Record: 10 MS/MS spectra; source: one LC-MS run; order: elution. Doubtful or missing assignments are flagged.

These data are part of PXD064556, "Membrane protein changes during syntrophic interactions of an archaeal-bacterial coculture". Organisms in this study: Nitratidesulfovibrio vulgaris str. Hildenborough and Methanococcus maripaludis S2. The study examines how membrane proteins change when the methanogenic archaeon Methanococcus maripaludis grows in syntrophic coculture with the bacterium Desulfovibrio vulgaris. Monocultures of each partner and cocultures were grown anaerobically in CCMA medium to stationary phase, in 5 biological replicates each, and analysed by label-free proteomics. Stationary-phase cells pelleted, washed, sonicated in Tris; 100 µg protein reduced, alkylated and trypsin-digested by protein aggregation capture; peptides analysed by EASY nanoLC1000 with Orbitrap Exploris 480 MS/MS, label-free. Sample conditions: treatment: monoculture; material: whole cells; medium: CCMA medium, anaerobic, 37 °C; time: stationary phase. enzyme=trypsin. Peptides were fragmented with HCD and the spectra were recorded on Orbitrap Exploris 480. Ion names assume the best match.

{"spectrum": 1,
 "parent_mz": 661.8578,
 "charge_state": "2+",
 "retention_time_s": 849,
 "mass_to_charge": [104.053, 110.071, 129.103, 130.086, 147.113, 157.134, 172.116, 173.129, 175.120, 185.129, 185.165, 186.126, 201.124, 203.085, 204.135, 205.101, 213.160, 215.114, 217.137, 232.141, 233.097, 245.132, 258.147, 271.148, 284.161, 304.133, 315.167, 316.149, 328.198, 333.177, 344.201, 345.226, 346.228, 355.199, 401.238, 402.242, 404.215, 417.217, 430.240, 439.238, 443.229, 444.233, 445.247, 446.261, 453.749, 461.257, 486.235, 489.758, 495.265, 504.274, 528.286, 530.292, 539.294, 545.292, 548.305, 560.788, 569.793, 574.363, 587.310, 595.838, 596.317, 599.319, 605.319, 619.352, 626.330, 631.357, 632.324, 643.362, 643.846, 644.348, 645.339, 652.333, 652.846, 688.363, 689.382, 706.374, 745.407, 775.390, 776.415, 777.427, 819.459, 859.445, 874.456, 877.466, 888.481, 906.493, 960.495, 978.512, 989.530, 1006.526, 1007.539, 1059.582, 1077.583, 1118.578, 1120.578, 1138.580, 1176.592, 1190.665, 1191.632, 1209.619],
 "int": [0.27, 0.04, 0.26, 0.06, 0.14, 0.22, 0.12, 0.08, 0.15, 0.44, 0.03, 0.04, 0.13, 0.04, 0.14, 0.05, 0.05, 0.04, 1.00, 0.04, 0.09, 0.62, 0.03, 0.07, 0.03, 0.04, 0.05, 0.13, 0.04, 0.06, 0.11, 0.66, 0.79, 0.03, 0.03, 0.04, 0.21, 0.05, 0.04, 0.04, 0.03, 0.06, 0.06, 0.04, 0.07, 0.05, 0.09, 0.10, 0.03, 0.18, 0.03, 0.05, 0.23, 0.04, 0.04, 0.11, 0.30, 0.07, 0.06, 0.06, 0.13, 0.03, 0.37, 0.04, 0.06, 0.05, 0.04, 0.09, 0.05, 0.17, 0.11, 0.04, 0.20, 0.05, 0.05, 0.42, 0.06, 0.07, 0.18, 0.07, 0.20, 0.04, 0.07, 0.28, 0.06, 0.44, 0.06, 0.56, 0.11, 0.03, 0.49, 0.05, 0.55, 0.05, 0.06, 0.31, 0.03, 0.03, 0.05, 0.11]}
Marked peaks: [(104.053, "immonium M"), (129.103, "y1-H2O"), (130.086, "y1-NH3"), (147.113, "y1"), (186.126, "y2-H2O"), (204.135, "y2"), (217.137, "a2"), (245.132, "b2"), (315.167, "y3-H2O"), (316.149, "y3-NH3"), (333.177, "y3"), (344.201, "b3"), (439.238, "y8++"), (445.247, "b4"), (446.261, "y4"), (489.758, "y9++"), (495.265, "b9++"), (528.286, "b5-H2O"), (530.292, "y10-H2O++"), (539.294, "y10++"), (574.363, "y5"), (595.838, "y11++"), (652.846, "precursor-NH3++"), (689.382, "y6"), (776.415, "y7"), (859.445, "y8-H2O"), (877.466, "y8"), (960.495, "y9-H2O"), (978.512, "y9"), (989.530, "b9"), (1059.582, "y10-H2O"), (1077.583, "y10"), (1118.578, "b10"), (1190.665, "y11")]
Match: MIVTTSDKIEGK with an M+1 precursor (99%)

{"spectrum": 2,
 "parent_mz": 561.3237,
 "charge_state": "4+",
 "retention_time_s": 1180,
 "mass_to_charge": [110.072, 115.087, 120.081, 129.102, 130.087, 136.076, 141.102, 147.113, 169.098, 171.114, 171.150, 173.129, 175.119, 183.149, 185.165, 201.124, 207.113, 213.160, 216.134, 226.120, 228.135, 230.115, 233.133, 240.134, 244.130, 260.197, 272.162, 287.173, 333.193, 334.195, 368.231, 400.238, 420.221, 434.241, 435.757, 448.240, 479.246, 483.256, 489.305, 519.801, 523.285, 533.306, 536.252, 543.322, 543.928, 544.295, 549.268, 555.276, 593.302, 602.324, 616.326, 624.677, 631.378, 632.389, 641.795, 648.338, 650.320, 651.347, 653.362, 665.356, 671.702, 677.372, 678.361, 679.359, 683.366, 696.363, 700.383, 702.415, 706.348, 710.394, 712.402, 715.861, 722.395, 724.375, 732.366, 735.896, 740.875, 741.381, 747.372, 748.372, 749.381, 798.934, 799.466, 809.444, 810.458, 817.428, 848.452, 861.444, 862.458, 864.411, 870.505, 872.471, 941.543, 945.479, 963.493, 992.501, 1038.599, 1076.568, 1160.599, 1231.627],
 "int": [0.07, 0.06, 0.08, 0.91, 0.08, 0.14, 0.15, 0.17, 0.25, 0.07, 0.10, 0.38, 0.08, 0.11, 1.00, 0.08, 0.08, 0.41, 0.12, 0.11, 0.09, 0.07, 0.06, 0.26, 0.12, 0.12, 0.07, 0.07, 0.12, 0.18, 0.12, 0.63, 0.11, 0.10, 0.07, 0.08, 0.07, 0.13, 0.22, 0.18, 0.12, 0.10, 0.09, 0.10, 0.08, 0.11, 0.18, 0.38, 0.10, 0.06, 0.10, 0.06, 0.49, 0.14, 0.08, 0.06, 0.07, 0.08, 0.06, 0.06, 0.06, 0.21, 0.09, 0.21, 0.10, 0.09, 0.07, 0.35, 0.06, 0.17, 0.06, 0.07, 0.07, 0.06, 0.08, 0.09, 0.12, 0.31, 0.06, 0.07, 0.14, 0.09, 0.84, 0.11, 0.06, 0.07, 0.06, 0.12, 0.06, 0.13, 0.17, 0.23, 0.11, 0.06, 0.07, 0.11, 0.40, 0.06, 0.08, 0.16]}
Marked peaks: no assignments
Match: not identified

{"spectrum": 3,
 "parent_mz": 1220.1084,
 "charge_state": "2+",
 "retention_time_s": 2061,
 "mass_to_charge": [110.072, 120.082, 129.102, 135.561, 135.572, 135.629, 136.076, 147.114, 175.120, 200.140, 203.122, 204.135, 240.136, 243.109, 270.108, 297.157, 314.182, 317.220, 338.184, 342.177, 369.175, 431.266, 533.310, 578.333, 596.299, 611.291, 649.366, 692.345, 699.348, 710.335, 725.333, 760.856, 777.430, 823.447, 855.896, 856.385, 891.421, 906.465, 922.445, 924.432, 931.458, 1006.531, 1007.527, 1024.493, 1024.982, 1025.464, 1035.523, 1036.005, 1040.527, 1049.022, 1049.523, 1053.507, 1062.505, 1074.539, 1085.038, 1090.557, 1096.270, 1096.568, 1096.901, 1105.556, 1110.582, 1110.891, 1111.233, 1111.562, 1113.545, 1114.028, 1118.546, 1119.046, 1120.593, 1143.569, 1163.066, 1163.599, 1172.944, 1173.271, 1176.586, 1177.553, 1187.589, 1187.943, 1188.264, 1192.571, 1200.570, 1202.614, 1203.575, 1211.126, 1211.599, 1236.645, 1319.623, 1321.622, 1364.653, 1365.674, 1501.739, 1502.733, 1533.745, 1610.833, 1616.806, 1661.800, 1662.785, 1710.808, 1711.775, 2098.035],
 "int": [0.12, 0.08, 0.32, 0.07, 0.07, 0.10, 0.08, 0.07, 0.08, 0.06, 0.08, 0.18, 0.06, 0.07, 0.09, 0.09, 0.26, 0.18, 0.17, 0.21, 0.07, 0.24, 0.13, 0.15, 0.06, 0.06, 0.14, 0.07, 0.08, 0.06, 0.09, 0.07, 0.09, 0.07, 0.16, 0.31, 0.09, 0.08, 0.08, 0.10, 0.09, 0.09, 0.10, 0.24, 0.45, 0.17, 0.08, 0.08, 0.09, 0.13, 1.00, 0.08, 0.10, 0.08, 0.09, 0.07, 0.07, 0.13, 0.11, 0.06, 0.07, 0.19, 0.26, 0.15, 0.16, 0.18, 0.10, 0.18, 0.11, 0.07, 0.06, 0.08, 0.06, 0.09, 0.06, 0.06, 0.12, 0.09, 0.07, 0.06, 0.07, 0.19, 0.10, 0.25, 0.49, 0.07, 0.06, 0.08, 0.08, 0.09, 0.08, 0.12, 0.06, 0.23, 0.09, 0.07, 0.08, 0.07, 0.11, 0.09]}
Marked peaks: [(110.072, "immonium H"), (120.082, "immonium F"), (129.102, "y1-H2O"), (147.114, "y1"), (204.135, "y2"), (314.182, "a5"), (317.220, "y3"), (342.177, "b5"), (431.266, "y4"), (578.333, "y5"), (611.291, "b8"), (649.366, "y6"), (692.345, "b9-H2O"), (710.335, "b9"), (777.430, "y7"), (823.447, "b10"), (906.465, "y8"), (922.445, "b19-NH3++"), (1040.527, "y19-NH3++"), (1049.022, "y19++"), (1049.523, "y19++ M+1"), (1074.539, "b12"), (1120.593, "y10"), (1203.575, "b13"), (1364.653, "y12"), (1501.739, "y13"), (1502.733, "y13 M+1"), (1661.800, "b17")]
Match: GGVGAPGDVLNHEDTLEQAFNIGK with an M+1 precursor (90%); GGVGAPGDVLN(+0.98)HEDTLEQAFNIGK (5%)

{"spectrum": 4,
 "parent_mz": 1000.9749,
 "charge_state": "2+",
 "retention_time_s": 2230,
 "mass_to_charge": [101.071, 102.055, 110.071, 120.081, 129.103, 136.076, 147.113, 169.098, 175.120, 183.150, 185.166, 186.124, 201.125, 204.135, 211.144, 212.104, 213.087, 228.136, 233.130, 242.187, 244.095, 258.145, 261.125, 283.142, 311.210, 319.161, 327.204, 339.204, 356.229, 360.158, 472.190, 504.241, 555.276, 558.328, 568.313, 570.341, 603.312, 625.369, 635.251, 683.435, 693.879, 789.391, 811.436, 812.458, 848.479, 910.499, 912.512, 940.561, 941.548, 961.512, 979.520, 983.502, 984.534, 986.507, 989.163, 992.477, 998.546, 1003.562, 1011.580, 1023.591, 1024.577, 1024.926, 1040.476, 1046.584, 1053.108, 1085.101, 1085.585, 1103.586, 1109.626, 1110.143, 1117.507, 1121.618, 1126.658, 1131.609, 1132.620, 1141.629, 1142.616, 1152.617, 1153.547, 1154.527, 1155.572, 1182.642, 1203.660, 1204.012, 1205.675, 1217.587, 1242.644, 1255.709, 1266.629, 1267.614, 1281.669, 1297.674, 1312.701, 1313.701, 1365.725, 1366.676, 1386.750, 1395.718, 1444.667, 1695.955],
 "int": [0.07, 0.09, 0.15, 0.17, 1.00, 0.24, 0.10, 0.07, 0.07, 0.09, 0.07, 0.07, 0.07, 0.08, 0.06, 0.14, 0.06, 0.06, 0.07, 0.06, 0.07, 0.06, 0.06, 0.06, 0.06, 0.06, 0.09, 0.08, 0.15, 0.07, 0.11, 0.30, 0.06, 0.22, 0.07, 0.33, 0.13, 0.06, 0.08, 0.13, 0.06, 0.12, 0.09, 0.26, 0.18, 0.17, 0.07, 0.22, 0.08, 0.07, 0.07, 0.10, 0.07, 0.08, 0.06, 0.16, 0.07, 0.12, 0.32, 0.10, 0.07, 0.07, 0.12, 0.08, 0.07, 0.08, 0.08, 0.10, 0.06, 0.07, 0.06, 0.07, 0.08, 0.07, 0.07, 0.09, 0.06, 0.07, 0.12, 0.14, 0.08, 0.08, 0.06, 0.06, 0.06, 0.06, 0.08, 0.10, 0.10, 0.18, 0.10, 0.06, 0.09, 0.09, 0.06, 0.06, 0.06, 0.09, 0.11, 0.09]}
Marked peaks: [(101.071, "immonium Q"), (102.055, "immonium E"), (129.103, "y1-H2O"), (136.076, "immonium Y"), (147.113, "y1"), (186.124, "y2-H2O"), (204.135, "y2"), (233.130, "a2"), (261.125, "b2"), (319.161, "y3"), (504.241, "y5"), (603.312, "y6"), (635.251, "b5"), (789.391, "y7"), (1154.527, "y10"), (1267.614, "y11"), (1366.676, "y12")]
Match: YPNMEVLN(+0.98)SYWVGQDGK (55%); YPNMEVLNSYWVGQDGK with an M+1 precursor (35%)

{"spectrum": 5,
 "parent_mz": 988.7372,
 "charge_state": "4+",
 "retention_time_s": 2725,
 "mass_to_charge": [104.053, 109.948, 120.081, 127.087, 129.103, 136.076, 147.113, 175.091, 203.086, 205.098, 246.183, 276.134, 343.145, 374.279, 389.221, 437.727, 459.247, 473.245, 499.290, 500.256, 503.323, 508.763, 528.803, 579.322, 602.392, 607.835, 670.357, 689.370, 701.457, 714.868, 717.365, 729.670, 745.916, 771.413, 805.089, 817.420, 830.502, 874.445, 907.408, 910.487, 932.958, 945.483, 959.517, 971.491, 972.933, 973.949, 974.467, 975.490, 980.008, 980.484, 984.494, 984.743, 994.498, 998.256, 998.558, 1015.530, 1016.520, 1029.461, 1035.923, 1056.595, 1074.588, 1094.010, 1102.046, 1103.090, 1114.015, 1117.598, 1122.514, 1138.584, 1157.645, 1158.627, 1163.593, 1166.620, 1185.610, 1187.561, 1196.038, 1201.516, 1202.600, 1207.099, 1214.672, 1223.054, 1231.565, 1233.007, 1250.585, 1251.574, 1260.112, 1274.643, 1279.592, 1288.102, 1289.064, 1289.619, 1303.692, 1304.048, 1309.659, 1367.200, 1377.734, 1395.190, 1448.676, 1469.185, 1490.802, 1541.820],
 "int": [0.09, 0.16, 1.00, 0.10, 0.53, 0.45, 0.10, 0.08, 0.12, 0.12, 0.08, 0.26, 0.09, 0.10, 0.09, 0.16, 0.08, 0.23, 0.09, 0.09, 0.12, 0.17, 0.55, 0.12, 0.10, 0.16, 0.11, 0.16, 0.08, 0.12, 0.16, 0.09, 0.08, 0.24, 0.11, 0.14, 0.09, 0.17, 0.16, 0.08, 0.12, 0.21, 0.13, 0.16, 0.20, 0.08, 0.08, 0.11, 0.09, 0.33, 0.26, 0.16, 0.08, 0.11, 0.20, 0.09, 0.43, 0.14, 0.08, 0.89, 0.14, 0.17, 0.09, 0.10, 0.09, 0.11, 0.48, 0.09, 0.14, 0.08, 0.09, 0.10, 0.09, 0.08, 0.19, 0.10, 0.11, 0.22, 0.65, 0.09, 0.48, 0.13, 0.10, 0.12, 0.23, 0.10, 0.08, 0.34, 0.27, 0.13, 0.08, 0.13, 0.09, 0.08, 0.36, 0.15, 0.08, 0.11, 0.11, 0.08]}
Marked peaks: [(104.053, "immonium M"), (120.081, "immonium F"), (129.103, "y1-H2O"), (136.076, "immonium Y"), (147.113, "y1"), (205.098, "int. FG"), (246.183, "y2"), (276.134, "int. FGA"), (374.279, "y3"), (389.221, "int. GFAL"), (437.727, "b9++"), (473.245, "b10++"), (499.290, "b5"), (500.256, "b11-NH3++"), (503.323, "y4"), (508.763, "b11++"), (528.803, "y9++"), (579.322, "y10++"), (602.392, "y5"), (607.835, "y11++"), (670.357, "b7"), (689.370, "y12++"), (701.457, "y6"), (717.365, "b15++"), (745.916, "y13++"), (817.420, "b8"), (830.502, "y7"), (874.445, "b9"), (907.408, "b18++"), (945.483, "b10"), (972.933, "b19++"), (984.494, "precursor-NH3++++"), (984.743, "precursor-NH3++++ M+1"), (1016.520, "b11"), (1029.461, "b20++"), (1056.595, "y9"), (1094.010, "b21++"), (1122.514, "b22++"), (1157.645, "y10"), (1163.593, "b12"), (1196.038, "b23++"), (1202.600, "y21++"), (1214.672, "y11"), (1223.054, "b24-NH3++"), (1231.565, "b24++"), (1251.574, "y22-NH3++"), (1260.112, "y22++"), (1279.592, "b25-NH3++"), (1288.102, "b25++"), (1309.659, "y23++"), (1377.734, "y12"), (1395.190, "y25++"), (1448.676, "b28++"), (1490.802, "y13")]
Match: AGLKEGNFGAAFGNVDENMLEGFALYGTPEEVVEKVK + a sodium ion in place of a proton (+21.982 Da) (site open) (90%)

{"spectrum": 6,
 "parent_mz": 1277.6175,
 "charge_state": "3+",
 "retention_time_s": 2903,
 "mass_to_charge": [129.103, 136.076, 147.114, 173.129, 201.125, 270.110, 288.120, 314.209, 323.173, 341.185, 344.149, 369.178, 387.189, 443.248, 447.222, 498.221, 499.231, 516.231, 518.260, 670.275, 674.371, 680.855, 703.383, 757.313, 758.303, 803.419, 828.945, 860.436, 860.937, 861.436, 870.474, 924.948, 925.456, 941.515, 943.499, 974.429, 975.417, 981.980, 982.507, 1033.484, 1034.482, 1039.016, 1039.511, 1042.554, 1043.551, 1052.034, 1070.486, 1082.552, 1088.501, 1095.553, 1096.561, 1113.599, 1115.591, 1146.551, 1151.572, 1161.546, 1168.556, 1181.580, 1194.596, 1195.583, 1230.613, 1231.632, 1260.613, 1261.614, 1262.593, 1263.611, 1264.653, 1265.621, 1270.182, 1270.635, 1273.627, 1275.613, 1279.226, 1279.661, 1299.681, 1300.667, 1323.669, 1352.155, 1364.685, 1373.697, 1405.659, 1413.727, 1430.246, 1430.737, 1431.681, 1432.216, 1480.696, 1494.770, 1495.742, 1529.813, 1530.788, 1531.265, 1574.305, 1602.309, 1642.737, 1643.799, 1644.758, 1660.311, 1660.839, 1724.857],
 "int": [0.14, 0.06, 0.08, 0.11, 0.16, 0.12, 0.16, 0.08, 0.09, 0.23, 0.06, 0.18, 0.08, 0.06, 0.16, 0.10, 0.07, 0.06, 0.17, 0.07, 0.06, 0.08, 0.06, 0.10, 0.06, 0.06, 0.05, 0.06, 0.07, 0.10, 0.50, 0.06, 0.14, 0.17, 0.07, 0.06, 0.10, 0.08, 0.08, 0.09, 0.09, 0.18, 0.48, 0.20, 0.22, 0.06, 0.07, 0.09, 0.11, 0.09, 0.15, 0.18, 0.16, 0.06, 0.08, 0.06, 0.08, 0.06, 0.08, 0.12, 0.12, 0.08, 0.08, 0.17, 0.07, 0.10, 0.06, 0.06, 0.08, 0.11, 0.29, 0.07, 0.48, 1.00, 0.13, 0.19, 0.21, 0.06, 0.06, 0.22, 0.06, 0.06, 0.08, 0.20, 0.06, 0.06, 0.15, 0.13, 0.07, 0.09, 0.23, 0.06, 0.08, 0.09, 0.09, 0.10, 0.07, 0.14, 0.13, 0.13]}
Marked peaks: [(129.103, "y1-H2O"), (136.076, "immonium Y"), (147.114, "y1"), (173.129, "a2"), (201.125, "b2"), (314.209, "b3"), (443.248, "b4"), (674.371, "y6"), (680.855, "b12++"), (803.419, "y7"), (860.436, "b15++"), (860.937, "b15++ M+1"), (861.436, "b15++ M+2"), (924.948, "b16++"), (1033.484, "y9"), (1034.482, "y9 M+1"), (1039.016, "b18++"), (1095.553, "b19++"), (1146.551, "y10"), (1168.556, "b20-NH3++"), (1231.632, "b11"), (1260.613, "y11")]
Match: SLLEN(+0.98)PDKPVHEIMDELDIYSMNLDDEDLDLAK (85%)

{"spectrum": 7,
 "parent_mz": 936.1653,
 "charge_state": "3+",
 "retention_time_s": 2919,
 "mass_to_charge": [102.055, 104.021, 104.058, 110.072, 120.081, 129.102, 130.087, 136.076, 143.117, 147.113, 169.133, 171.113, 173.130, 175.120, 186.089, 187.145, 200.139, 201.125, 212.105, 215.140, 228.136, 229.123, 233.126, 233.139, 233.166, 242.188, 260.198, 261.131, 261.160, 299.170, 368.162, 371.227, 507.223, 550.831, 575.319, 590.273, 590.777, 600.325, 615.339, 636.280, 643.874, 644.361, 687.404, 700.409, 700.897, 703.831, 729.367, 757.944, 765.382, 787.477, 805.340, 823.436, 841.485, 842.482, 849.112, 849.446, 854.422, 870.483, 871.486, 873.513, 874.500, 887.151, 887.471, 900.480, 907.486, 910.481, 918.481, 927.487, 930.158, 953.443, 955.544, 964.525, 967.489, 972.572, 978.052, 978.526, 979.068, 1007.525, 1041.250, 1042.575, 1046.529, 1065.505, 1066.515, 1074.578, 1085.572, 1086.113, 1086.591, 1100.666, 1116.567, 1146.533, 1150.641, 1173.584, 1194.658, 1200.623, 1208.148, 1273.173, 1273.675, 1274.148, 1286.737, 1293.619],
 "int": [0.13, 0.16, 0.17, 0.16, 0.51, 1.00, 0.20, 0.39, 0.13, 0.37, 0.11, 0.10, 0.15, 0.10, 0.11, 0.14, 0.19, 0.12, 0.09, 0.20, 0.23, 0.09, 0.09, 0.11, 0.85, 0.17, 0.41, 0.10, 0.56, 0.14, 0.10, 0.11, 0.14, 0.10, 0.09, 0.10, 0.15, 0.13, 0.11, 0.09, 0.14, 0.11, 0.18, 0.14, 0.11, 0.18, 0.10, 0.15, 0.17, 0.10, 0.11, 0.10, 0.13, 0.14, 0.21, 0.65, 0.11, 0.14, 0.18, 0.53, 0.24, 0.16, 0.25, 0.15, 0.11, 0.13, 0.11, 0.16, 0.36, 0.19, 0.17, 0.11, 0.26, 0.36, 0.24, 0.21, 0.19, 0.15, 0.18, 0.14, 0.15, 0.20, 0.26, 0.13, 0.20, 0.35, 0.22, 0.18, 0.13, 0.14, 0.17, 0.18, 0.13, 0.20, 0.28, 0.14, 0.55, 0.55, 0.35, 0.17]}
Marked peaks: [(102.055, "immonium E"), (120.081, "immonium F"), (129.102, "y1-H2O"), (130.087, "y1-NH3"), (143.117, "int. IG-CO"), (147.113, "y1"), (171.113, "int. IG"), (186.089, "int. NA"), (200.139, "int. NI-CO"), (228.136, "int. NI"), (233.166, "a2"), (242.188, "y2-H2O"), (260.198, "y2"), (261.160, "b2"), (299.170, "int. LNA"), (371.227, "y3-H2O"), (507.223, "b4"), (550.831, "y10++"), (590.273, "b10++"), (590.777, "b10++ M+1"), (636.280, "b5"), (643.874, "y12++"), (687.404, "y6"), (700.409, "y13++"), (849.446, "y23+++"), (871.486, "y16++"), (873.513, "y8"), (930.158, "precursor-H2O+++"), (955.544, "y9-NH3"), (967.489, "b17++"), (972.572, "y9"), (978.526, "y18++"), (1042.575, "y19++"), (1065.505, "b9"), (1066.515, "b9 M+1"), (1086.113, "y20++"), (1100.666, "y10"), (1150.641, "y21++"), (1200.623, "b22-H2O++"), (1208.148, "y22++"), (1273.675, "y23++"), (1274.148, "b23++"), (1286.737, "y12")]
Match: FLMDESKDVNIN(+0.98)IGEKVSVLNAEIK (60%); FLMDESKDVN(+0.98)INIGEKVSVLNAEIK (30%)

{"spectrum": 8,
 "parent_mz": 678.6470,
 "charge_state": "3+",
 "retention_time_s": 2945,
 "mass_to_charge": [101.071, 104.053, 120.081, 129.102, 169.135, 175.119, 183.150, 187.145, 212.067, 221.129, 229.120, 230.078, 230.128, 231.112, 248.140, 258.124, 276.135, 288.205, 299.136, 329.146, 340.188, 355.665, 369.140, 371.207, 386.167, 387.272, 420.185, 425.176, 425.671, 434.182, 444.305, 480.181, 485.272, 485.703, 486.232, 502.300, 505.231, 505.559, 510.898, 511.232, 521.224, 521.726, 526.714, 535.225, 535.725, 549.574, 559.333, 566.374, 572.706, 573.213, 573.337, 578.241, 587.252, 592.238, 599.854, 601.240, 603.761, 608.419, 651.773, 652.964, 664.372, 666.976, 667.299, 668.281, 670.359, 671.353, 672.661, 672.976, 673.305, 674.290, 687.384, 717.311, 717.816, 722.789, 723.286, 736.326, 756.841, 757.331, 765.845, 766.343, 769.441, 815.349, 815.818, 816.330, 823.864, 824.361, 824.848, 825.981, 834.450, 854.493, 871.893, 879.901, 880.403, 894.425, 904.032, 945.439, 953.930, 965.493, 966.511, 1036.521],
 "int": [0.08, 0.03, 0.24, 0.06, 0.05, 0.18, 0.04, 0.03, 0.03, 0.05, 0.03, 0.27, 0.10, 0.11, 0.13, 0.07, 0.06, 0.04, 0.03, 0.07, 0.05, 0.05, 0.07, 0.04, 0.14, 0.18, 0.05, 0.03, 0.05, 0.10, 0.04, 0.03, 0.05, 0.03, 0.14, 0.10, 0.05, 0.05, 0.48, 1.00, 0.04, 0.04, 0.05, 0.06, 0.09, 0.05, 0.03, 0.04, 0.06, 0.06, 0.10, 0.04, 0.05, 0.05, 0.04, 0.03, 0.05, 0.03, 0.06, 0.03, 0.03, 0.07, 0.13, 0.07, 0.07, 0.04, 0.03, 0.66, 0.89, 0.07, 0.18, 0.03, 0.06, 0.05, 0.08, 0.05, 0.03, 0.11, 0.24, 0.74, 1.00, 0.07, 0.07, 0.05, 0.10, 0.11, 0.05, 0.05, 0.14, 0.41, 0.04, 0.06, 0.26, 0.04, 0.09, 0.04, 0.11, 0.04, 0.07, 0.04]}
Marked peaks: [(101.071, "a1"), (104.053, "immonium M"), (120.081, "immonium F"), (175.119, "y1"), (248.140, "a2"), (258.124, "b2-H2O"), (276.135, "b2"), (288.205, "y2"), (371.207, "b3-H2O"), (387.272, "y3"), (485.272, "y4-NH3"), (486.232, "b4-H2O"), (502.300, "y4"), (573.337, "y5"), (670.359, "y6-NH3"), (672.976, "precursor-NH3+++"), (673.305, "precursor-NH3+++ M+1"), (687.384, "y6"), (717.311, "y12++"), (756.841, "y13-H2O++"), (757.331, "y13-NH3++"), (765.845, "y13++"), (834.450, "y7"), (879.901, "y15++"), (965.493, "y8"), (1036.521, "y9")]
Match: QFLDPVEMAMFNADVIR with a calcium ion in place of two protons (+37.947 Da); the site is not settled (90%)

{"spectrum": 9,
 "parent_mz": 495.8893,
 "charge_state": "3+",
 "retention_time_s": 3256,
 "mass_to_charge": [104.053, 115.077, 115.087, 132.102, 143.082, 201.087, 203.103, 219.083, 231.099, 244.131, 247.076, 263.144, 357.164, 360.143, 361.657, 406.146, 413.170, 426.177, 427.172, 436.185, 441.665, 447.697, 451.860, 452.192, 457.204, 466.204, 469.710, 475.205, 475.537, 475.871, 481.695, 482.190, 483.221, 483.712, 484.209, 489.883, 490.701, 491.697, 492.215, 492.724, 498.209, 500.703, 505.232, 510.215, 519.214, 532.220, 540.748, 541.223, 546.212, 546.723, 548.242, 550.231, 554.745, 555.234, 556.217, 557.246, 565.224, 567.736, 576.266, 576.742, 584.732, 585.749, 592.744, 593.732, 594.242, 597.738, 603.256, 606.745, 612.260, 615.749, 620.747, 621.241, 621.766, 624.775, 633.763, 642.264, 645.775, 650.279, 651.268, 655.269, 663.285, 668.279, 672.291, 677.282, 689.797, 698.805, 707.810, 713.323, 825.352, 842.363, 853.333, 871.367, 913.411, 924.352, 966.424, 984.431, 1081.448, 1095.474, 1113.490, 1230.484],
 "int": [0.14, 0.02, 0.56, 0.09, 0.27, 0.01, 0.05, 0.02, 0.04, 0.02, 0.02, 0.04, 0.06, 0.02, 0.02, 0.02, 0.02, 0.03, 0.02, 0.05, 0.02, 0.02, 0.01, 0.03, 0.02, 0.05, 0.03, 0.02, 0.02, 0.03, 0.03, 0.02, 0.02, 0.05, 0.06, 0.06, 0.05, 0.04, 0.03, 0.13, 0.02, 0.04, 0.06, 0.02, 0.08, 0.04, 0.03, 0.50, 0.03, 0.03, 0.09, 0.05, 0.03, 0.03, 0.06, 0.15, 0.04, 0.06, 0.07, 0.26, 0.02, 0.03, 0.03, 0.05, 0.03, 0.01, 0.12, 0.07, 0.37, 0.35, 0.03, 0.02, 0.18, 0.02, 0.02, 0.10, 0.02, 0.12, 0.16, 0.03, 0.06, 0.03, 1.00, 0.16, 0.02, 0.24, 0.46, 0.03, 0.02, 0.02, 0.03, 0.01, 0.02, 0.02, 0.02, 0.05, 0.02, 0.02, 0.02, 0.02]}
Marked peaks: [(104.053, "immonium M"), (115.087, "a2"), (132.102, "y1"), (143.082, "b2"), (244.131, "b3"), (263.144, "y2"), (484.209, "b5-H2O"), (489.883, "precursor-H2O+++"), (555.234, "b6-H2O"), (842.363, "y7"), (913.411, "y8"), (966.424, "y9-H2O"), (984.431, "y9"), (1095.474, "y10-H2O"), (1113.490, "y10")]
Match: AATEEAAEALIDML and a calcium ion in place of two protons (+37.947 Da), position not fixed by the fragments (75%)

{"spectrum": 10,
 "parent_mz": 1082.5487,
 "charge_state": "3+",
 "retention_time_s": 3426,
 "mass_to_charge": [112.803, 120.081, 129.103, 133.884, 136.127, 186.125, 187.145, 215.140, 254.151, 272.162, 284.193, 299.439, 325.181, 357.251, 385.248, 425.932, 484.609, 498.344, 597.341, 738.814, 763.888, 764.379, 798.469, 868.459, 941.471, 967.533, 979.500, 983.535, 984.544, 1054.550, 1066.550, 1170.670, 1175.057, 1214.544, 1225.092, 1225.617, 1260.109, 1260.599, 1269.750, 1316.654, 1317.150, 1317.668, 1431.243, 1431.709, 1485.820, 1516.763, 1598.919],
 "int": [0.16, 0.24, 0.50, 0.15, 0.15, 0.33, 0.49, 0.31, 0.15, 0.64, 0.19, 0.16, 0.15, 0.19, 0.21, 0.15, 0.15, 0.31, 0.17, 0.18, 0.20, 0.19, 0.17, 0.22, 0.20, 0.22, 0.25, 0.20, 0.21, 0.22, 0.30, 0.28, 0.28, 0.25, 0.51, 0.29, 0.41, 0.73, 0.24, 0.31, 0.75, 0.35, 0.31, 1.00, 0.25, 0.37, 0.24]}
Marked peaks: [(120.081, "immonium F"), (129.103, "y1-H2O"), (187.145, "a2"), (215.140, "b2"), (254.151, "b3-H2O"), (272.162, "b3"), (357.251, "a4"), (385.248, "b4"), (798.469, "b8"), (1175.057, "y20++"), (1214.544, "y10"), (1260.109, "y22++"), (1260.599, "y22++ M+1"), (1316.654, "y23++"), (1317.150, "y23++ M+1")]
Match: TLGITQLAVAIN(+0.98)KMDTVNFSEADYNEMKK (45%); TLGITQLAVAINKMDTVN(+0.98)FSEADYNEMKK (35%)